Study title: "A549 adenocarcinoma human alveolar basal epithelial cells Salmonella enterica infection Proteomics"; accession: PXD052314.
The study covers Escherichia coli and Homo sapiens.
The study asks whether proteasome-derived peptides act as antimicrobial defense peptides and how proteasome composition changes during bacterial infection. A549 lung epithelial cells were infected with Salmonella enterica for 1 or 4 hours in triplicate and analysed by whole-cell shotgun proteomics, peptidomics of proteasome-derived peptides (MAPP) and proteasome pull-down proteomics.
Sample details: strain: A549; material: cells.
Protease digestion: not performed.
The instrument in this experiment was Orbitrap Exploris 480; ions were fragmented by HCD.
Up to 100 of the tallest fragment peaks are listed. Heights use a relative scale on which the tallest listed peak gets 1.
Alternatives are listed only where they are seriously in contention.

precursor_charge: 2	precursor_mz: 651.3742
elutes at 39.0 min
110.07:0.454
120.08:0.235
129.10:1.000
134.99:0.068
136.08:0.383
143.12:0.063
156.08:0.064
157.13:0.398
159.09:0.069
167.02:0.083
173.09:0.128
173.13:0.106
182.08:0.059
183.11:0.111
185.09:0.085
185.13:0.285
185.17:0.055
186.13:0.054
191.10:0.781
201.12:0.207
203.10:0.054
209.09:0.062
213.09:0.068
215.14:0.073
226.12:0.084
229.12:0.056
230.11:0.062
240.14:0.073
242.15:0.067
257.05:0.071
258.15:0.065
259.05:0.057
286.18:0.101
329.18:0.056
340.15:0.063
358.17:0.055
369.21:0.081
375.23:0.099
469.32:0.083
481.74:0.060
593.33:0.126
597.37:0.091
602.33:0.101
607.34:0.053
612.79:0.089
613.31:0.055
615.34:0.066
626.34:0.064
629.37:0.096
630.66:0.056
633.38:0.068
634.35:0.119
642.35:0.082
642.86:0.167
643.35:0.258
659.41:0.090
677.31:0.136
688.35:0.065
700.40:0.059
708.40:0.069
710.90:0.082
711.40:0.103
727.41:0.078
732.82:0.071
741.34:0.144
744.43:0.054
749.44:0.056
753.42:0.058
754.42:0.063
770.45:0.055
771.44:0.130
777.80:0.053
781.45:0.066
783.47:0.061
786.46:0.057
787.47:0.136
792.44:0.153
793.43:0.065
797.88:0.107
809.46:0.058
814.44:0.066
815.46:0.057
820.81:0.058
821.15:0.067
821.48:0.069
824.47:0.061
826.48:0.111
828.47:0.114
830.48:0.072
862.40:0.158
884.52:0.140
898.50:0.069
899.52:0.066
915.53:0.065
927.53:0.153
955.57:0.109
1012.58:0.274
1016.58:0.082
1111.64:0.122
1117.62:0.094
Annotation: 191.10 = y2, 659.41 = y7, 787.47 = y8, 915.53 = y9, 1016.58 = y10, 1117.62 = y11, 185.13 = b2, 286.18 = b3, 643.35 = b6, 771.44 = b7, 884.52 = b8, 955.57 = b9, 1012.58 = b10, 1111.64 = b11, 173.09 = y2-H2O, 329.18 = y4-H2O, 770.45 = y8-NH3, 898.50 = y9-NH3, 607.34 = y12-NH3²⁺, 369.21 = b4-H2O, 753.42 = b7-H2O, 157.13 = a2, 642.86 = precursor-NH3²⁺, 240.14 = internal-GVT-H2O, 242.15 = internal-LAG, 258.15 = internal-GVT, 358.17 = internal-TQQ
Peptide call: ALTTQQKLAGVTA
Certainty: 0.99
PTMs: none; Precursor mass error: -0.9 ppm; Intensity explained: 34%; Backbone bonds with an ion: 10 of 12; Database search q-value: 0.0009; Protein: Acyl-protein thioesterase 1 (LYPLA1, O75608); Position in protein: 129-141; Organism: Homo sapiens; Order taken from the database: A1-L2, T12-A13